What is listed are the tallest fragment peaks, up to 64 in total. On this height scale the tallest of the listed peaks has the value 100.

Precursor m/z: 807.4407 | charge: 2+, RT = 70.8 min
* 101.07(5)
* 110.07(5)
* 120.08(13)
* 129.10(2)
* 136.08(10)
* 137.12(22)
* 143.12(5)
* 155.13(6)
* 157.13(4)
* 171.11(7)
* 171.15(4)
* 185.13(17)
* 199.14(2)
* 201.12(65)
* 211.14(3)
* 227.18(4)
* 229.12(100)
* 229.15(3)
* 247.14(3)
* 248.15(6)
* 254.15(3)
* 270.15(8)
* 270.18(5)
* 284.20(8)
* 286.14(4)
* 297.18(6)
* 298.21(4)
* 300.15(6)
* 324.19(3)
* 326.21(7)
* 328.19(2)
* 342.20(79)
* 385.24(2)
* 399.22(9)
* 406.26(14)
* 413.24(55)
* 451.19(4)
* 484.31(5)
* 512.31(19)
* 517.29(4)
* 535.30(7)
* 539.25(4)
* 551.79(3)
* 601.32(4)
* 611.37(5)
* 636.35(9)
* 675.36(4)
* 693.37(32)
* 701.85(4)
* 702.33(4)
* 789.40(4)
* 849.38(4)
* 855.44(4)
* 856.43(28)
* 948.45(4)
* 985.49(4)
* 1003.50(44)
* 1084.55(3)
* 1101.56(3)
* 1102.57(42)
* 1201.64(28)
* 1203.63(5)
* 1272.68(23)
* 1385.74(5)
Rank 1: DLLAVVFYGTEK(+8)DK(+8)
Est. probability: 99%
PTMs: a heavy SILAC label on K12 and a heavy SILAC label on K14
Share of listed intensity explained: 87%
Backbone bonds with an ion: 12 of 13
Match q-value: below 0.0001
Source protein: X-ray repair cross-complementing protein 6 (XRCC6, P12956)
Position in protein: 81-94
Residues the ladder does not order: D1-L2
Identified fragments:
* 101.07(5) [none]
* 110.07(5) [none]
* 120.08(13) [Imm-F]
* 129.10(2) [none]
* 136.08(10) [Imm-Y]
* 137.12(22) [y1-H2O]
* 143.12(5) [internal AV-CO]
* 155.13(6) [y1]
* 157.13(4) [internal LA-CO]
* 171.11(7) [internal AV]
* 171.15(4) [internal VV-CO]
* 185.13(17) [internal LA]
* 199.14(2) [internal VV]
* 201.12(65) [a2]
* 211.14(3) [none]
* 227.18(4) [internal LL]
* 229.12(100) [b2]
* 229.15(3) [none]
* 247.14(3) [internal VF]
* 248.15(6) [none]
* 254.15(3) [none]
* 270.15(8) [y2]
* 270.18(5) [internal AVV]
* 284.20(8) [internal LAV]
* 286.14(4) [none]
* 297.18(6) [none]
* 298.21(4) [internal LLA]
* 300.15(6) [none]
* 324.19(3) [b3-H2O]
* 326.21(7) [none]
* 328.19(2) [none]
* 342.20(79) [b3]
* 385.24(2) [a4]
* 399.22(9) [none]
* 406.26(14) [y3]
* 413.24(55) [b4]
* 451.19(4) [none]
* 484.31(5) [a5]
* 512.31(19) [b5]
* 517.29(4) [y4-H2O]
* 535.30(7) [y4]
* 539.25(4) [none]
* 551.79(3) [y9++]
* 601.32(4) [y10++]
* 611.37(5) [b6]
* 636.35(9) [y5]
* 675.36(4) [y6-H2O]
* 693.37(32) [y6]
* 701.85(4) [none]
* 702.33(4) [none]
* 789.40(4) [none]
* 849.38(4) [none]
* 855.44(4) [none]
* 856.43(28) [y7]
* 948.45(4) [none]
* 985.49(4) [y8-H2O]
* 1003.50(44) [y8]
* 1084.55(3) [y9-H2O]
* 1101.56(3) [none]
* 1102.57(42) [y9]
* 1201.64(28) [y10]
* 1203.63(5) [none]
* 1272.68(23) [y11]
* 1385.74(5) [none]

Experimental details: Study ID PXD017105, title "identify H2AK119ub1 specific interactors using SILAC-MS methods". The sample originates from Homo sapiens. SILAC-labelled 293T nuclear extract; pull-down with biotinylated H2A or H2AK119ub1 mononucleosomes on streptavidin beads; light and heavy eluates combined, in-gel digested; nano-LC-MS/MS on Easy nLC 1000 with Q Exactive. Conditions of this sample: strain: HEK293T; material: nuclear extract pull-down; extract: mononucleosome pull-down, in-gel digest; bait: H2AK119ub1 mononucleosome and unmodified H2A mononucleosome mixed. The peptides result from digestion with trypsin. The fragmentation method was HCD, and the measurements were made on Q Exactive.